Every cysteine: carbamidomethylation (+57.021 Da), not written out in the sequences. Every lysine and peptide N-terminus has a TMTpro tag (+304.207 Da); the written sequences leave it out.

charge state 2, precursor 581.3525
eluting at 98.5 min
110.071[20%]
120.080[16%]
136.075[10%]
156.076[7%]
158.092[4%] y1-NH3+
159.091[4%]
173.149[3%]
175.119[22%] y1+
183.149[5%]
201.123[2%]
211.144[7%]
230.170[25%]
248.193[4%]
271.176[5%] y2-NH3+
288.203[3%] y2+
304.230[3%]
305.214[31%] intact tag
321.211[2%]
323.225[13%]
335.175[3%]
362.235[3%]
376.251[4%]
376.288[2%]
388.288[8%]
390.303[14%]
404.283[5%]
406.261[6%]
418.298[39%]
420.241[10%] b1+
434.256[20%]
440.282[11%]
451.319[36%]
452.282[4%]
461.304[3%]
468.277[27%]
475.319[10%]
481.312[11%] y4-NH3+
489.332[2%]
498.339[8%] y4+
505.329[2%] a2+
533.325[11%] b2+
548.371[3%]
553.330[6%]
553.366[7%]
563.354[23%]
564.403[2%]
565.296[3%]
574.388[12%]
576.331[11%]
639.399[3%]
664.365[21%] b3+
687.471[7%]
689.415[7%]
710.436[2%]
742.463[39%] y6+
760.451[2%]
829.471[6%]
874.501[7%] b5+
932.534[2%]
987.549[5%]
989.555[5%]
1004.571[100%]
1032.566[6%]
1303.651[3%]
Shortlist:
1. DLMPLLR: 0.95
PTMs: only the fixed ones
Elemental formula: C46[13C]7H93N11[15N]2O13S
Monoisotopic mass: 1160.6912 Da
Precursor error: -0.7 ppm
Explained intensity: 24%
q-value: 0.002

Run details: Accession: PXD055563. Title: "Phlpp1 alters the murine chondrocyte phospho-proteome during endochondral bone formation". The sample under study is from Mus musculus. Conditions of this sample: material: chondrocytes; extract: total protein (unenriched); fraction: 02. Protease for the digest: trypsin. The instrument in this experiment was Orbitrap Fusion Lumos.